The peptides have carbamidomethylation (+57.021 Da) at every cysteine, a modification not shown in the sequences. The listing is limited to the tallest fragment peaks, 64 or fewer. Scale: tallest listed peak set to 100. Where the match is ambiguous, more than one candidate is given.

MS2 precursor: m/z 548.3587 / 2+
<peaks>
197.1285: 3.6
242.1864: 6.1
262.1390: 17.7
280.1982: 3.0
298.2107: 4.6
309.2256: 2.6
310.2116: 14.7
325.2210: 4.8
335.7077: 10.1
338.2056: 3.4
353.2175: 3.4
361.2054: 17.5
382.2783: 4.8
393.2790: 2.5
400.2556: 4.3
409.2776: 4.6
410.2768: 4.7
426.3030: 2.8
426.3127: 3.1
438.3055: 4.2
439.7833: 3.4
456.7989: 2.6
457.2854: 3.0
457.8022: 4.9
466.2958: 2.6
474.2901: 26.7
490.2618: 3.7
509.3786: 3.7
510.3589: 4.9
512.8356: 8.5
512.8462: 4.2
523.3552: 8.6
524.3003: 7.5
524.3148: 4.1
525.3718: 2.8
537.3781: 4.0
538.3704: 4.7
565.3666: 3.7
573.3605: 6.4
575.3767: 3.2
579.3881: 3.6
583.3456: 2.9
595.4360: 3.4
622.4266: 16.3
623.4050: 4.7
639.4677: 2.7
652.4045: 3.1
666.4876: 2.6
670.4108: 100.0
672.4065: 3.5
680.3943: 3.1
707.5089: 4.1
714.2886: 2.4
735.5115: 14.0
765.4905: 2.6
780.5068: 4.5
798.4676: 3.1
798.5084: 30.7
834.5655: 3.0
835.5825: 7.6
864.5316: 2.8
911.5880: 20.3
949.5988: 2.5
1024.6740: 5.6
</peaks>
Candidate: AIIKPVIVDK
Confidence: 99%
Mods: none
Theoretical neutral mass: 1094.7063 Da
Precursor mass error: -3.2 ppm
Backbone bonds with an ion: 9 of 9
Protein: Leucine zipper protein 1 (LUZP1, Q86V48)
Residues: 754-763
Taxon: Homo sapiens
Measured neutral mass: 1094.703 Da
Labelled peaks:
<peaks>
197.1285: 3.6 [internal PV]
242.1864: 6.1 [internal IK]
262.1390: 17.7 [y2]
280.1982: 3.0 [b3-H2O]
298.2107: 4.6 [b3]
309.2256: 2.6 [none]
310.2116: 14.7 [internal PVI]
325.2210: 4.8 [internal KPV]
335.7077: 10.1 [y6²⁺]
338.2056: 3.4 [none]
353.2175: 3.4 [none]
361.2054: 17.5 [y3]
382.2783: 4.8 [none]
393.2790: 2.5 [none]
400.2556: 4.3 [none]
409.2776: 4.6 [b4-NH3]
410.2768: 4.7 [none]
426.3030: 2.8 [b4]
426.3127: 3.1 [none]
438.3055: 4.2 [internal IKPV]
439.7833: 3.4 [none]
456.7989: 2.6 [none]
457.2854: 3.0 [none]
457.8022: 4.9 [none]
466.2958: 2.6 [b9-H2O²⁺]
474.2901: 26.7 [y4]
490.2618: 3.7 [none]
509.3786: 3.7 [none]
510.3589: 4.9 [none]
512.8356: 8.5 [none]
512.8462: 4.2 [y9²⁺]
523.3552: 8.6 [b5]
524.3003: 7.5 [none]
524.3148: 4.1 [none]
525.3718: 2.8 [none]
537.3781: 4.0 [none]
538.3704: 4.7 [none]
565.3666: 3.7 [none]
573.3605: 6.4 [y5]
575.3767: 3.2 [none]
579.3881: 3.6 [none]
583.3456: 2.9 [none]
595.4360: 3.4 [none]
622.4266: 16.3 [b6]
623.4050: 4.7 [none]
639.4677: 2.7 [none]
652.4045: 3.1 [y6-H2O]
666.4876: 2.6 [none]
670.4108: 100.0 [y6]
672.4065: 3.5 [none]
680.3943: 3.1 [none]
707.5089: 4.1 [none]
714.2886: 2.4 [none]
735.5115: 14.0 [b7]
765.4905: 2.6 [none]
780.5068: 4.5 [y7-H2O]
798.4676: 3.1 [none]
798.5084: 30.7 [y7]
834.5655: 3.0 [b8]
835.5825: 7.6 [none]
864.5316: 2.8 [none]
911.5880: 20.3 [y8]
949.5988: 2.5 [b9]
1024.6740: 5.6 [y9]
</peaks>

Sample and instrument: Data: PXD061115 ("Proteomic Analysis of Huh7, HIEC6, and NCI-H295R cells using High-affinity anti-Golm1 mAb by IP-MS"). The specimen is from Homo sapiens. Sample details: strain: NCI-H295R; treatment: control IgG pull-down; extract: immunoprecipitation. Digestion was done with trypsin. MS/MS acquired on Bruker Daltonics timsTOF series.